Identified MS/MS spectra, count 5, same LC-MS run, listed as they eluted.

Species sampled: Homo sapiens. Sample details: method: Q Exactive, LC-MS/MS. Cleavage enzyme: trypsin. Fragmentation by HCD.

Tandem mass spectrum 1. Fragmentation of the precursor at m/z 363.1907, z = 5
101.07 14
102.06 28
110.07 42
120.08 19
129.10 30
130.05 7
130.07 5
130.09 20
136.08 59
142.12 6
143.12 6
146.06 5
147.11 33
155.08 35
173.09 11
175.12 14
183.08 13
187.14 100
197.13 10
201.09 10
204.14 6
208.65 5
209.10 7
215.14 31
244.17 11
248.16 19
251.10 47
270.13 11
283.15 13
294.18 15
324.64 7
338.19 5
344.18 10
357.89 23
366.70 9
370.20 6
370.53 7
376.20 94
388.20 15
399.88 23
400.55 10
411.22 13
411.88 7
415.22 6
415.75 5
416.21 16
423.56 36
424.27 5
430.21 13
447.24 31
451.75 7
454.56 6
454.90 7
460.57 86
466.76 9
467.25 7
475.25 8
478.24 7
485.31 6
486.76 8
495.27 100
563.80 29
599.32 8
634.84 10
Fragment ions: 102.06 immonium E; 110.07 immonium H; 136.08 immonium Y; 173.09 internal-EA-CO; 175.12 y1; 183.08 internal-EA-H2O; 187.14 a2; 197.13 b2-H2O; 201.09 internal-EA; 209.10 internal-AH; 215.14 b2; 344.18 b3; 366.70 y5²⁺; 376.20 y9³⁺; 399.88 y10³⁺; 415.22 b4; 423.56 y11³⁺; 466.76 y7²⁺; 475.25 y3; 495.27 y8²⁺; 563.80 y9²⁺; 599.32 y10²⁺; 634.84 y11²⁺
First choice: TIEAEAAHGTVTRHYR (high, 99%)
Mods: none | Calculated monoisotopic mass: 1810.9074 Da | Precursor error: +5.3 ppm | Backbone bonds with an ion: 11 of 15

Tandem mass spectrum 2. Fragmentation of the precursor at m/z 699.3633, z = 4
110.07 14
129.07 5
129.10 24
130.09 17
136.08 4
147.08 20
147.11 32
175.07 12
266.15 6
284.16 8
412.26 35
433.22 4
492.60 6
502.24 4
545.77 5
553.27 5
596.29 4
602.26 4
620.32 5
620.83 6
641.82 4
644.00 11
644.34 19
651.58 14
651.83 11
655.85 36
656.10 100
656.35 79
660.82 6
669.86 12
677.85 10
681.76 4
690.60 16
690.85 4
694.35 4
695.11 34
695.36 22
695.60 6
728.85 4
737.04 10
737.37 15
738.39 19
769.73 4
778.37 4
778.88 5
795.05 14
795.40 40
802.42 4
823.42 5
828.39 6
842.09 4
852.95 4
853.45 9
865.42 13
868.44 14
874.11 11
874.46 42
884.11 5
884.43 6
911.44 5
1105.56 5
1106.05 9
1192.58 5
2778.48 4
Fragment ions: 110.07 immonium H; 129.10 y1-H2O; 130.09 y1-NH3; 147.08 a2; 147.11 y1; 175.07 b2; 266.15 internal-PPA; 412.26 y4; 433.22 b9²⁺; 492.60 y13³⁺; 545.77 b11²⁺; 596.29 b12²⁺; 620.32 y11²⁺; 620.83 y11²⁺ iso1; 644.00 y17³⁺; 669.86 y12²⁺; 695.11 precursor-NH3⁴⁺; 695.36 precursor-NH3⁴⁺ iso1; 695.60 precursor-NH3⁴⁺ iso2; 728.85 b14²⁺; 738.39 y13²⁺; 795.05 b22³⁺; 802.42 y14²⁺; 852.95 y15²⁺; 865.42 b9; 874.11 y24³⁺
First choice: SSPGHRATAPQTQHVSPMRQVEPPAK (fairly high, 90%)
Mods: none | Calculated monoisotopic mass: 2793.4093 Da | Precursor error: +5.3 ppm | Backbone bonds with an ion: 9 of 25

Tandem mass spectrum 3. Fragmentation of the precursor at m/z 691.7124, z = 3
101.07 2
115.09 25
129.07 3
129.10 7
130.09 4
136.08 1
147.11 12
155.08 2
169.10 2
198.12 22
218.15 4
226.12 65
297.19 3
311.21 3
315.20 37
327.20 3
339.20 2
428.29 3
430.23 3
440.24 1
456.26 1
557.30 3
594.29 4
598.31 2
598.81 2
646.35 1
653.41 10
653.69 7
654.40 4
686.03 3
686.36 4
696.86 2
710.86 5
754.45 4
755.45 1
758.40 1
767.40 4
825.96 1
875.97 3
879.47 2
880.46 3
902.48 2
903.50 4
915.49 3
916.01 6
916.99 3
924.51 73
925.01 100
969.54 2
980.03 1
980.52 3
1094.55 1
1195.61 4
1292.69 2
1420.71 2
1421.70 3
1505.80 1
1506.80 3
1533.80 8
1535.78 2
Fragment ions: 101.07 immonium Q; 129.07 internal-GA; 129.10 y1-H2O; 130.09 y1-NH3; 147.11 y1; 155.08 internal-PG; 169.10 internal-PA; 198.12 a2; 218.15 y2; 226.12 b2; 297.19 y3-H2O; 315.20 y3; 327.20 y7²⁺; 339.20 internal-PGAL; 428.29 y4; 440.24 b8²⁺; 456.26 internal-PTTR; 646.35 y13²⁺; 686.03 precursor-NH3³⁺; 710.86 b13²⁺; 754.45 y8; 879.47 b8; 915.49 y18-H2O²⁺; 924.51 y18²⁺; 925.01 y18²⁺ iso1; 969.54 y10; 980.03 y19-NH3²⁺
First choice: PQPTTRTPPQSQTPGALPAK (high, 99%)
Mods: none | Calculated monoisotopic mass: 2072.1015 Da | Precursor error: +6.7 ppm | Backbone bonds with an ion: 10 of 19

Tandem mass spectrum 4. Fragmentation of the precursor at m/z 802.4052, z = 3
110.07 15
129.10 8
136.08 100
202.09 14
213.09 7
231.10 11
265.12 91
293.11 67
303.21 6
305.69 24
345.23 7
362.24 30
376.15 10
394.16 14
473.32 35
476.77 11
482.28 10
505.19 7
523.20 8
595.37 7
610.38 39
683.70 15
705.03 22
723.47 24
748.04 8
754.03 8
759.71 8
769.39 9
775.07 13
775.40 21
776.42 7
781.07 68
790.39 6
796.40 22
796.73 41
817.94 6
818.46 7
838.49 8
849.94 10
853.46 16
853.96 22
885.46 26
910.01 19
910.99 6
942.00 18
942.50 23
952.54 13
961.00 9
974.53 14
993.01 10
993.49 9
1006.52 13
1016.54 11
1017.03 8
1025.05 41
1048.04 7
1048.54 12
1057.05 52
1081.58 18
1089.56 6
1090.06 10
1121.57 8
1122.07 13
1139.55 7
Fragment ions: 110.07 immonium H; 129.10 y1-H2O; 136.08 immonium Y; 213.09 internal-ET-H2O; 231.10 internal-ET; 265.12 a2; 293.11 b2; 303.21 y2; 305.69 y5²⁺; 362.24 y6²⁺; 376.15 b3-H2O; 394.16 b3; 473.32 y4; 476.77 y8²⁺; 505.19 b4-H2O; 523.20 b4; 610.38 y5; 705.03 y18³⁺; 723.47 y6; 776.42 y13²⁺; 781.07 precursor-CH4SO³⁺; 796.40 precursor-H2O³⁺; 796.73 precursor-NH3³⁺; 817.94 y14-CH4SO²⁺; 838.49 y7; 849.94 y14²⁺; 853.46 y15-CH4SO²⁺; 853.96 y15-CH4SO²⁺ iso1; 885.46 y15²⁺; 910.01 y16-CH4SO²⁺; 942.00 y16²⁺; 942.50 y16²⁺ iso1; 952.54 y8; 974.53 y17-CH4SO²⁺; 1006.52 y17²⁺; 1025.05 y18-CH4SO²⁺; 1048.04 y18-H2O²⁺; 1048.54 y18-NH3²⁺; 1057.05 y18²⁺; 1081.58 y9; 1121.57 y19²⁺; 1122.07 y19²⁺ iso1
First choice: YETELAM(ox)RQSVENDIHGLRK (high, 99%)
Mods: oxidation on M7 | Calculated monoisotopic mass: 2404.1805 Da | Precursor error: +5.5 ppm | Backbone bonds with an ion: 14 of 19

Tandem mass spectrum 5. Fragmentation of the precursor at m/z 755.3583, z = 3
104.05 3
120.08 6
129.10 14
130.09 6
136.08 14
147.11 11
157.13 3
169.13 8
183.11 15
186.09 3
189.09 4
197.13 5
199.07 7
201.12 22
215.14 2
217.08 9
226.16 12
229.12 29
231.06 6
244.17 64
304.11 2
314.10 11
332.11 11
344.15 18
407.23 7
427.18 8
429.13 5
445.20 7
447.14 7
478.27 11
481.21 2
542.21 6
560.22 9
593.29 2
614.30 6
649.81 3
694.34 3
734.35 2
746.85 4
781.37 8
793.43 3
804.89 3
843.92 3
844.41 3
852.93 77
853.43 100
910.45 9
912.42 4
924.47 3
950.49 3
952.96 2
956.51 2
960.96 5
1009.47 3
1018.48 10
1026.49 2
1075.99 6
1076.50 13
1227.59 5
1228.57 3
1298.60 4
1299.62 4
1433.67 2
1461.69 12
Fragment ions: 104.05 immonium M; 129.10 y1-H2O; 130.09 y1-NH3; 136.08 immonium Y; 147.11 y1; 169.13 internal-PV-CO; 186.09 internal-GAG; 189.09 internal-ST; 197.13 internal-PV; 199.07 internal-DT-H2O; 201.12 a2; 217.08 internal-DT; 226.16 y2-H2O; 229.12 b2; 231.06 internal-DD; 244.17 y2; 304.11 internal-STD; 314.10 internal-DDT-H2O; 332.11 internal-DDT; 344.15 b3; 407.23 y3; 427.18 b4-H2O; 445.20 b4; 478.27 y4; 542.21 b5-H2O; 560.22 b5; 593.29 y5; 694.34 y6; 781.37 y7; 843.92 y17-H2O²⁺; 844.41 y17-NH3²⁺; 852.93 y17²⁺; 853.43 y17²⁺ iso1; 910.45 y18²⁺; 912.42 y8; 960.96 y19²⁺; 1009.47 y20-H2O²⁺; 1018.48 y20²⁺; 1075.99 y21²⁺
First choice: LDDTDPVPRGAGSAMSTDAYPK (high, 99%)
Mods: none | Calculated monoisotopic mass: 2263.0427 Da | Precursor error: +4.6 ppm | Backbone bonds with an ion: 13 of 21